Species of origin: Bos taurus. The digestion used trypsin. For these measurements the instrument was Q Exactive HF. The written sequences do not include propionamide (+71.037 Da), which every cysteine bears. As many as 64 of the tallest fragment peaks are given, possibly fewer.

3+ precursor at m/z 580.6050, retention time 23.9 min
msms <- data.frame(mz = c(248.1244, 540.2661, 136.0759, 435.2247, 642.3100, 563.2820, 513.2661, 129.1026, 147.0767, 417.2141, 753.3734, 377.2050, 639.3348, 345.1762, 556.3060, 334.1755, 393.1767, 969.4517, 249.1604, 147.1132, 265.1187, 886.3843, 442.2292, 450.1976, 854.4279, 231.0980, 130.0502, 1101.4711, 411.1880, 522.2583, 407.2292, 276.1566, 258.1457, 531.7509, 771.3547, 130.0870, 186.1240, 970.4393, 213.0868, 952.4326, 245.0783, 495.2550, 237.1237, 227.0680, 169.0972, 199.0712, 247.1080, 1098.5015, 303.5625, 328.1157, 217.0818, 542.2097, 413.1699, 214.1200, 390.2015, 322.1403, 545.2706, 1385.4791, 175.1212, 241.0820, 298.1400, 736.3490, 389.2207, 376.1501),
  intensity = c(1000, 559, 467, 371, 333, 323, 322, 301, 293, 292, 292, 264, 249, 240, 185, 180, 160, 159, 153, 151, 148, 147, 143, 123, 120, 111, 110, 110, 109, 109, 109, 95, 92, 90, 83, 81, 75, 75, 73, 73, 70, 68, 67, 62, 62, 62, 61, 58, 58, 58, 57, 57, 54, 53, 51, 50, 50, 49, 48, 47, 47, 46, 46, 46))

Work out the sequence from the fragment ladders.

Neutral mass 1738.793 Da (precursor m/z 580.6050, 3+).

Starting from water plus a proton (19.018), the y series reads from the C-terminus:
y1 147.1132: +128.0954 = K
y2 276.1566: +129.0434 = E
y3 377.2050: +101.0484 = T
y4 540.2661: +163.0611 = Y
y5 639.3348: +99.0687 = V
y6 753.3734: +114.0386 = N
y7 854.4279: +101.0545 = T
y8 969.4517: +115.0238 = D
y9 1098.5015: +129.0498 = E
MH+ exceeds the last y ion by 641.30, corresponding to an unassigned stretch

b-ion series, N-terminus onward, starting at 1.007 (a proton):
b 345.1762: +344.1689 = an unassigned stretch
b 442.2292: +97.0530 = P
b 513.2661: +71.0369 = A
b 642.3100: +129.0439 = E
b 771.3547: +129.0447 = E
b 886.3843: +115.0296 = D
b 1101.4711: +215.0868 = a gap, perhaps N + T, or Q + S

These singly charged ions give only part of the sequence: [344.1689 Da]PAEEDTNVYTEK.

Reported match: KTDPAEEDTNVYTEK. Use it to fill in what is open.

Gap 344.1689 -> KTD (344.170)
Peptide mass: 1738.790 Da (calculated).

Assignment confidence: 99%
Fragment assignments: 540.2661 -> y4 | 136.0759 -> imm. Y | 642.3100 -> b6 | 513.2661 -> b5 | 129.1026 -> y1-H2O | 753.3734 -> y6 | 377.2050 -> y3 | 639.3348 -> y5 | 345.1762 -> b3 | 969.4517 -> y8 | 147.1132 -> y1 | 265.1187 -> int. YT | 886.3843 -> b8 | 442.2292 -> b4 | 854.4279 -> y7 | 231.0980 -> int. TE | 1101.4711 -> b10 | 522.2583 -> y4-H2O | 276.1566 -> y2 | 258.1457 -> y2-H2O | 771.3547 -> b7 | 130.0870 -> y1-NH3 | 186.1240 -> int. NV-CO | 213.0868 -> int. DP | 952.4326 -> y8-NH3 | 245.0783 -> int. ED | 495.2550 -> b5-H2O | 237.1237 -> int. YT-CO | 227.0680 -> int. ED-H2O | 169.0972 -> int. PA | 199.0712 -> int. TD-H2O | 247.1080 -> int. YT-H2O | 1098.5015 -> y9 | 217.0818 -> int. TD | 542.2097 -> int. PAEED | 413.1699 -> int. DPAE | 214.1200 -> int. NV | 298.1400 -> int. PAE | 736.3490 -> y6-NH3